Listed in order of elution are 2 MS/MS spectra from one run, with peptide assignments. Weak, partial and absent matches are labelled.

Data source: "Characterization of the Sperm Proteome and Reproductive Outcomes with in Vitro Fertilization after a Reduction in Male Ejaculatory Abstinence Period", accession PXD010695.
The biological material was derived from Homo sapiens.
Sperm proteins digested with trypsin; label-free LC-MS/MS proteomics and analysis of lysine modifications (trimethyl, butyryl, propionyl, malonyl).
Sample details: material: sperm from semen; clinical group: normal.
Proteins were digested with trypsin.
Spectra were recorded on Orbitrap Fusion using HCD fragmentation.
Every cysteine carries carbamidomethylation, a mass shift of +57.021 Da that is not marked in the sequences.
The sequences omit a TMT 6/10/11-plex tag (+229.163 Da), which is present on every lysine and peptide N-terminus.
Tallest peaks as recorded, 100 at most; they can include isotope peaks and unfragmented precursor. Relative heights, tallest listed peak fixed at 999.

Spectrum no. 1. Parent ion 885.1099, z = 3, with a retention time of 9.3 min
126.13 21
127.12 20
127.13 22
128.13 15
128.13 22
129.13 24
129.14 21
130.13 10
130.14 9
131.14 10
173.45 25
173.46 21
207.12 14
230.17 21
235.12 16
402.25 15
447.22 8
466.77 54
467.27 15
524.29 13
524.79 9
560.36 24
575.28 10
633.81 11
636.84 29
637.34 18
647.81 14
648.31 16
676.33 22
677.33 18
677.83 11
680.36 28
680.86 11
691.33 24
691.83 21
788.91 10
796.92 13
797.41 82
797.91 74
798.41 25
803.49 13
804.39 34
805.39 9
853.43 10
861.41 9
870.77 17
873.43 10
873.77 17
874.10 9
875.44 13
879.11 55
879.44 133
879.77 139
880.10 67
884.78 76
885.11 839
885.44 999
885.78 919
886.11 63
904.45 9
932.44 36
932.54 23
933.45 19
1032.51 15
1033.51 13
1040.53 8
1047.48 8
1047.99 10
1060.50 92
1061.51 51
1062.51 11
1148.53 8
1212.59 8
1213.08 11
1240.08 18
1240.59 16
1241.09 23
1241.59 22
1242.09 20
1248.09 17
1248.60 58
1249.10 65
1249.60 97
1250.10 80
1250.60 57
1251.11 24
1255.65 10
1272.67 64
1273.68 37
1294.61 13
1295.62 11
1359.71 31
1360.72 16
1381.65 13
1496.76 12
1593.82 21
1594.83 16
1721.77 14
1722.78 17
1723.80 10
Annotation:
y3 +PSK 560.36
y5 +SR 803.49
y5^2+ 402.25
y6 +E 932.54
y6^2+ 466.77
y7^2+ +N[+0.9840] 524.29
y9 +PQ 1272.67
y9^2+ 636.84
y10 +S 1359.71
y10^2+ 680.36
y11 +H 1496.76
y12 +P 1593.82
y12^2+ 797.41
b2 +GC 447.22
b3 +Q 575.28
b4 +T 676.33
b5 +Q 804.39
b6 +Q 932.44
b7 +Q 1060.50
b9 +PH 1294.61
b9^2+ 647.81
b10 +S 1381.65
b10^2+ 691.33
b13 +PQN[+0.9840] 1721.77
b16^2+ +ESR 1047.48
y9-NH3 1255.65
y12-NH3^2+ 788.91
a6 904.45
a7 1032.51
precursor-H2O^3+ 879.11
precursor-NH3^3+ 879.44
precursor^3+ 885.11
internal PH-CO 207.12
internal PH 235.12
whole tag 230.17
tag reporter 126.13
tag reporter 127.12
tag reporter 127.13
tag reporter 128.13
tag reporter 128.13
tag reporter 129.13
tag reporter 129.14
tag reporter 130.13
tag reporter 130.14
tag reporter 131.14
y6^2+ isotope 467.27
y7^2+ isotope 524.79
y9^2+ isotope 637.34
b9^2+ isotope 648.31
b4 isotope 677.33
y10^2+ isotope 680.86
b10^2+ isotope 691.83
y12^2+ isotope 797.91
y12^2+ 2nd isotope 798.41
b5 isotope 805.39
precursor-NH3^3+ isotope 879.77
precursor-NH3^3+ 2nd isotope 880.10
precursor^3+ isotope 885.44
precursor^3+ 2nd isotope 885.78
precursor^3+ 3rd isotope 886.11
b6 isotope 933.45
a7 isotope 1033.51
b16^2+ isotope 1047.99
b7 isotope 1061.51
b7 2nd isotope 1062.51
y9 isotope 1273.68
b9 isotope 1295.62
y10 isotope 1360.72
y12 isotope 1594.83
b13 isotope 1722.78
Match: GCQTQQQPHSPQN[+0.9840]ESRPSK
Est. probability: 99%
Modifications: deamidation on N13; Bond coverage: 13 of 18; Taxon: Homo sapiens; Precursor neutral mass: 2652.308 Da; Residues whose order the peaks leave open: G1-C2, P11-Q12, S15-R16, P17-K19

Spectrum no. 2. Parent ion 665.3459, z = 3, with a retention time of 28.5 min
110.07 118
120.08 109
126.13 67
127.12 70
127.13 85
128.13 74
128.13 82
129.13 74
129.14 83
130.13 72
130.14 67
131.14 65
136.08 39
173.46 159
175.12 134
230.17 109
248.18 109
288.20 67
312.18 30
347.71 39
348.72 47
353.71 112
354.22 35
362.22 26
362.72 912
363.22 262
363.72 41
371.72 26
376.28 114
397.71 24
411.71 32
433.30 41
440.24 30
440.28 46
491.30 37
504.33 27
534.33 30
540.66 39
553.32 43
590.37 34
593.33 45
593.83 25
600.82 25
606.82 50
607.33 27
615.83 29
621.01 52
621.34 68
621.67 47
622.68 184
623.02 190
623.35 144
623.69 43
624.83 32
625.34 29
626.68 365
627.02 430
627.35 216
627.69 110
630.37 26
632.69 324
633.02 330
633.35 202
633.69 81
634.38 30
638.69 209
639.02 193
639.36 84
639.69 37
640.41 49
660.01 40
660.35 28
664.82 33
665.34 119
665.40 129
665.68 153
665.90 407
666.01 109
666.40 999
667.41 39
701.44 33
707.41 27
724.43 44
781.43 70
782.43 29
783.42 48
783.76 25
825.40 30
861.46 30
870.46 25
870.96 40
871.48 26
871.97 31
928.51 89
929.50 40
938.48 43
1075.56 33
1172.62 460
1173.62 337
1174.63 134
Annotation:
y1 +R 175.12
y2 +H 312.18
y3 +Q 440.24
y4 +L 553.32
y6 +DL 781.43
y7 +F 928.51
y8 +F 1075.56
y9 +P 1172.62
b5^2+ 411.71
b2-NH3 440.28
b5-H3PO4 724.43
b5-H3PO4^2+ 362.72
b9-H3PO4^2+ 615.83
precursor-H3PO4^3+ 632.69
precursor^3+ 665.34
Imm-H 110.07
Imm-F 120.08
whole tag 230.17
tag reporter 126.13
tag reporter 127.12
tag reporter 127.13
tag reporter 128.13
tag reporter 128.13
tag reporter 129.13
tag reporter 129.14
tag reporter 130.13
tag reporter 130.14
tag reporter 131.14
b5-H3PO4^2+ isotope 363.22
b5-H3PO4^2+ 2nd isotope 363.72
precursor-H3PO4^3+ isotope 633.02
precursor-H3PO4^3+ 2nd isotope 633.35
precursor-H3PO4^3+ 3rd isotope 633.69
precursor^3+ isotope 665.68
y6 isotope 782.43
y9 isotope 1173.62
y9 2nd isotope 1174.63
Match: ARPS[+79.9663]TPFFDLLQHR
Est. probability: 70%
Other possibilities: ARPST[+79.9663]PFFDLLQHR (confidence 25%)
The doubt is over which residue is modified.
Taxon: Homo sapiens; Precursor neutral mass: 1993.016 Da